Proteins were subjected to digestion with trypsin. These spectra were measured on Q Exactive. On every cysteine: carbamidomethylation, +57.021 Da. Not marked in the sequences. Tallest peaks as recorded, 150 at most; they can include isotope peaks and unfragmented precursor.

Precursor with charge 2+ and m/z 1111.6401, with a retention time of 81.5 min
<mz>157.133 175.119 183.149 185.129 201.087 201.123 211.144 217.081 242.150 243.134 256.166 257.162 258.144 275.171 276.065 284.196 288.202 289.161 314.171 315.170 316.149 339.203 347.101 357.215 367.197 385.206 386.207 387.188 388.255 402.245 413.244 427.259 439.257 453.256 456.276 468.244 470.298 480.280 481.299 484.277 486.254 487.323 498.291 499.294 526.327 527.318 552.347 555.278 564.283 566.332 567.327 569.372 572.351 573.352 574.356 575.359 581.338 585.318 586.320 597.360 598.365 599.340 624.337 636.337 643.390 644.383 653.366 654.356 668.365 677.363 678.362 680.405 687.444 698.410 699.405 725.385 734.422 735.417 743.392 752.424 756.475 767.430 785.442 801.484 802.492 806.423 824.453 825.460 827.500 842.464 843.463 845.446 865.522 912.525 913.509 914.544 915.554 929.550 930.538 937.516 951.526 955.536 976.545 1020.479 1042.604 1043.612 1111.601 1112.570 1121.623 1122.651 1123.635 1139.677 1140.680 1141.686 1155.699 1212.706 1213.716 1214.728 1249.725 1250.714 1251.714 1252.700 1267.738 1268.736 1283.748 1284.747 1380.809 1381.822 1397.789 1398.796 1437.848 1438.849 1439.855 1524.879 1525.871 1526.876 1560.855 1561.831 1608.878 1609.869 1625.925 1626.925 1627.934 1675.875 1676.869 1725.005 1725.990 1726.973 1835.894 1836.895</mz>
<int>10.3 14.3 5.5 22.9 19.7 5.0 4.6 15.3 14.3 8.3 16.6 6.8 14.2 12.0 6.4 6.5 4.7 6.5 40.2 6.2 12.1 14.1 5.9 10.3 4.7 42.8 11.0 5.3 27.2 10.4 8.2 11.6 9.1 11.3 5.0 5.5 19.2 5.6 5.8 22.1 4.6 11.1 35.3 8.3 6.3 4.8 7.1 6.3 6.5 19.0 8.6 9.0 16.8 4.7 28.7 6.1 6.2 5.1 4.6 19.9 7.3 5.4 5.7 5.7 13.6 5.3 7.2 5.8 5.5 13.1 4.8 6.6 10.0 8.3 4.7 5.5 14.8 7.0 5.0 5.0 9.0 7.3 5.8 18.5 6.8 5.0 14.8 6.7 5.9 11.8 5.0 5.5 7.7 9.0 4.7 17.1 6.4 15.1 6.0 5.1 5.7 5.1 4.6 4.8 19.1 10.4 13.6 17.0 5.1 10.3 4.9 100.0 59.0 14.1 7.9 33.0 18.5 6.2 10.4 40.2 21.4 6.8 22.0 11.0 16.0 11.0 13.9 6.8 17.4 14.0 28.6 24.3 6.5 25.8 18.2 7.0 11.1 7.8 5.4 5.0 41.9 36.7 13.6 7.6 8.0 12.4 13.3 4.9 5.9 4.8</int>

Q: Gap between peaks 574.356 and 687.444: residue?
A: The match is leucine or isoleucine (L/I): gap 113.088, residue mass 113.084.

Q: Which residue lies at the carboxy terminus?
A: K, lysine.

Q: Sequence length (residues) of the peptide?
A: 21 residues in total.

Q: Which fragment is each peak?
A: 275.171: y2 | 388.255: y3 | 487.323: y4 | 574.356: y5 | 687.444: y6 | 801.484: y7 | 929.550: y8 | 1139.677: y10 | 1267.738: y11 | 1380.809: y12 | 1437.848: y13 | 1524.879: y14 | 1625.925: y15 | 1725.005: y16 | 185.129: b2 | 256.166: b3 | 385.206: b4 | 498.291: b5 | 597.360: b6 | 698.410: b7 | 785.442: b8 | 842.464: b9 | 955.536: b10 | 257.162: y2-H2O | 258.144: y2-NH3 | 470.298: y4-NH3 | 912.525: y8-NH3 | 1122.651: y10-NH3 | 1249.725: y11-H2O | 1250.714: y11-NH3 | 1608.878: y15-NH3 | 367.197: b4-H2O | 480.280: b5-H2O | 680.405: b7-H2O | 767.430: b8-H2O | 824.453: b9-H2O | 157.133: a2 | 357.215: a4 | 183.149: PI-CO internal | 201.087: AE internal | 201.123: VT internal | 211.144: PI internal | 242.150: IQ internal | 243.134: EL internal | 314.171: LAE internal | 339.203: IQP internal | 427.259: LAEL internal | 566.332: PIQNL internal | 653.366: PIQNLS internal | 386.207: b4 isotope | 499.294: b5 isotope | 575.359: y5 isotope | 598.365: b6 isotope | 802.492: y7 isotope | 825.460: b9-H2O isotope | 843.463: b9 isotope | 1140.680: y10 isotope | 1141.686: y10 2nd isotope | 1251.714: y11-NH3 isotope | 1268.736: y11 isotope | 1381.822: y12 isotope | 1438.849: y13 isotope | 1439.855: y13 2nd isotope | 1525.871: y14 isotope | 1526.876: y14 2nd isotope | 1609.869: y15-NH3 isotope | 1626.925: y15 isotope | 1627.934: y15 2nd isotope

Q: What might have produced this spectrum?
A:
* ALAELVTSGIQPIQNLSVLQK: 99%
Likely also present: SEVACDYNAGLQSALAGLINR, charge 2, m/z 1111.54; its peaks: 175.119: y1 | 217.081: b2 | 289.161: y2 | 316.149: b3 | 387.188: b4 | 402.245: y3 | 572.351: y5 | 643.390: y6 | 756.475: y7 | 914.544: y9 | 1042.604: y10 | 1212.706: y12 | 1283.748: y13 | 1397.789: y14 | 1560.855: y15 | 1675.875: y16